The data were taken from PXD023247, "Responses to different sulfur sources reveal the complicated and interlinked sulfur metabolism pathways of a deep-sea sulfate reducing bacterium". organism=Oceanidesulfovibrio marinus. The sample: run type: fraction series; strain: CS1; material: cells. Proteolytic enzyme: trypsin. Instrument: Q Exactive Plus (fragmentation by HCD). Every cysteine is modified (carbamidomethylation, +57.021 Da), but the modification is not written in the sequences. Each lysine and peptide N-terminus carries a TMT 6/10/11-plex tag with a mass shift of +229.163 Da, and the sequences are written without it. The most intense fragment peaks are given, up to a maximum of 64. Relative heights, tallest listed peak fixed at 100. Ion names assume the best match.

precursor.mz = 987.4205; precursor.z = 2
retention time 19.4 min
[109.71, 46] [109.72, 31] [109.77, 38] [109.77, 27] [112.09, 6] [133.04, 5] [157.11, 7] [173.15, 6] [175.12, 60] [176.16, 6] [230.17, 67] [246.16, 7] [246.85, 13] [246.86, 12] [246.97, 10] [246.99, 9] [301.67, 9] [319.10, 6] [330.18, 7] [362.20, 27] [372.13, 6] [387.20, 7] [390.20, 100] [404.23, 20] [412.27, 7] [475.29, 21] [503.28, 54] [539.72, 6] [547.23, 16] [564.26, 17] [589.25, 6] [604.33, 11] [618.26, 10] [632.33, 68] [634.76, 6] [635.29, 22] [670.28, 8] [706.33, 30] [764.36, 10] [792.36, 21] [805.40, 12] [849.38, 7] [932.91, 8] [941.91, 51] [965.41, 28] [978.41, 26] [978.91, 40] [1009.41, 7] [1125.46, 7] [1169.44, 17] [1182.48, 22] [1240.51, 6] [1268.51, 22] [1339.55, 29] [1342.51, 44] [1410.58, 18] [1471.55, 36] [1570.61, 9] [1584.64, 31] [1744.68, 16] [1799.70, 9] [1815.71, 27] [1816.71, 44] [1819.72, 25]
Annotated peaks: {"y(1) +R": 175.12, "y(2) +A": 246.16, "y(4) +GT": 404.23, "y(5) +C": 564.26, "y(6) +A": 635.29, "y(7) +A": 706.33, "y(8) +V": 805.40, "y(10) +CC": 1125.46, "y(11) +G": 1182.48, "y(12) +C": 1342.51, "y(13) +E": 1471.55, "y(14) +I": 1584.64, "b(1) +C": 390.20, "b(2) +I": 503.28, "b(3) +E": 632.33, "b(4) +C": 792.36, "b(5) +G": 849.38, "b(6) +C": 1009.41, "b(7) +C": 1169.44, "b(8) +V": 1268.51, "b(9) +A": 1339.55, "b(10) +A": 1410.58, "b(11) +C": 1570.61, "y(1)-H2O": 157.11, "y(3)-NH3": 330.18, "y(4)-NH3": 387.20, "y(5)-NH3": 547.23, "y(6)-NH3": 618.26, "a(1)": 362.20, "a(2)": 475.29, "a(3)": 604.33, "a(4)": 764.36, "a(8)": 1240.51, "p-H2O^2": 978.41, "p-NH3^2": 978.91, "internal CGT": 319.10, "immonium R-NH3": 112.09, "immonium C(cam)": 133.04, "cleaved tag": 230.17}
Likeliest peptide: CIECGCCVAACGTAR
Est. probability: 0.99
PTMs: only the fixed ones; Monoisotopic mass: 1972.8249 Da; Precursor error: +0.8 ppm; Cleavages seen: 13 of 14; Residues the ladder does not order: G12-T13